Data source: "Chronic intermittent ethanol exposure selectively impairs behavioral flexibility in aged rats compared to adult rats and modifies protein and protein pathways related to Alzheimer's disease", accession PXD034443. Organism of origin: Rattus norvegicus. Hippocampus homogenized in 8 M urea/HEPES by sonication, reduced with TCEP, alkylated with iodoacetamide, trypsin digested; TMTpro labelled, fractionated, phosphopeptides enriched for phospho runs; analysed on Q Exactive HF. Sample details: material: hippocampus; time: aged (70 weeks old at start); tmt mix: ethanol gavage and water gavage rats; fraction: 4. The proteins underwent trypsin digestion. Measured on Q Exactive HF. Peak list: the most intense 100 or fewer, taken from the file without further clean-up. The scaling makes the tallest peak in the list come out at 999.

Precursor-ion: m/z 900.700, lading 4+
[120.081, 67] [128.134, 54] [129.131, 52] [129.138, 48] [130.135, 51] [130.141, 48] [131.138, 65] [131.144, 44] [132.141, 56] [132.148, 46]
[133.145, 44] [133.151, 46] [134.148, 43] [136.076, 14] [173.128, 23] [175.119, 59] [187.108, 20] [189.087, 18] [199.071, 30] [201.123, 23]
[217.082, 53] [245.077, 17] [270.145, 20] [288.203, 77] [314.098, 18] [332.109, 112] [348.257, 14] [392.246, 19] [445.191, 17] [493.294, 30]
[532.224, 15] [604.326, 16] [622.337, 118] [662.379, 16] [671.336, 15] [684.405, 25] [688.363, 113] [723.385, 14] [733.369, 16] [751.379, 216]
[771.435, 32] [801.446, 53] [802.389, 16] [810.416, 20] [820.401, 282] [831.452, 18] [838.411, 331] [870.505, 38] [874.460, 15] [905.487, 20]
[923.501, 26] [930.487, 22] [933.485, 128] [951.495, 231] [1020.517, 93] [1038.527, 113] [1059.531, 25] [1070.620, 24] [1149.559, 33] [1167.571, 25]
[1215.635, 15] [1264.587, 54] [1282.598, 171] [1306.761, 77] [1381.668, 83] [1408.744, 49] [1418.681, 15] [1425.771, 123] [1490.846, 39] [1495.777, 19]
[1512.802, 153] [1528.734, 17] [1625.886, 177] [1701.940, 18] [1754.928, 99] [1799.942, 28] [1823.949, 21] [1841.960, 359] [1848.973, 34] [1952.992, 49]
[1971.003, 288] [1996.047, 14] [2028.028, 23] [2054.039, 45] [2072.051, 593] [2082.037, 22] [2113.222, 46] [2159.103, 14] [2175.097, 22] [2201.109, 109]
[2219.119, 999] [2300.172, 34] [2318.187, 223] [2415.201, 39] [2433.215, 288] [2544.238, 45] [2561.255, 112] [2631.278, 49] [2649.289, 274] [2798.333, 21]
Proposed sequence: (+304.21)-STEESLSEDVFTESELSPIREELPSSELR
Probability correct: 0.99
Calculated monoisotopic mass: 3598.7699 Da | Share of listed intensity explained: 91% | Bond coverage: 24 of 28 | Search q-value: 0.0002 | Organism: Rattus norvegicus | Precursor neutral mass: 3598.771 Da | Order taken from the database: P18-I19, P24-E27
Explained peaks: immonium F 120.081 | reporter ion 128.134 | reporter ion 129.131 | reporter ion 129.138 | reporter ion 130.135 | reporter ion 130.141 | reporter ion 131.138 | reporter ion 131.144 | reporter ion 132.141 | reporter ion 132.148 | reporter ion 133.145 | reporter ion 133.151 | reporter ion 134.148 | int SL-CO 173.128 | y1 175.119 | int ES-CO 189.087 | int ES-H2O 199.071 | int SL 201.123 | int ES 217.082 | int ED 245.077 | y2 288.203 | int SED-H2O 314.098 | int SED 332.109 | b1 392.246 | int LSED 445.191 | b2 493.294 | b3-H2O 604.326 | b3 622.337 | y6-NH3 671.336 | y6 688.363 | a4 723.385 | b4-H2O 733.369 | b4 751.379 | y7 801.446 | a5 810.416 | b5-H2O 820.401 | b5 838.411 | a6 923.501 | y8 930.487 | b6-H2O 933.485 | b6 951.495 | b7-H2O 1020.517 | b7 1038.527 | y9 1059.531 | b8-H2O 1149.559 | b8 1167.571 | y10 1215.635 | b9-H2O 1264.587 | b9 1282.598 | b10 1381.668 | y12-NH3 1408.744 | y12 1425.771 | y13-NH3 1495.777 | y13 1512.802 | b11 1528.734 | y14 1625.886 | y15 1754.928 | y16-H2O 1823.949 | y16 1841.960 | y17-H2O 1952.992 | y17 1971.003 | y18-H2O 2054.039 | y18 2072.051 | y19-H2O 2201.109 | y19 2219.119 | y20-H2O 2300.172 | y20 2318.187 | y21-H2O 2415.201 | y21 2433.215 | y22-H2O 2544.238 | y23-H2O 2631.278 | y23 2649.289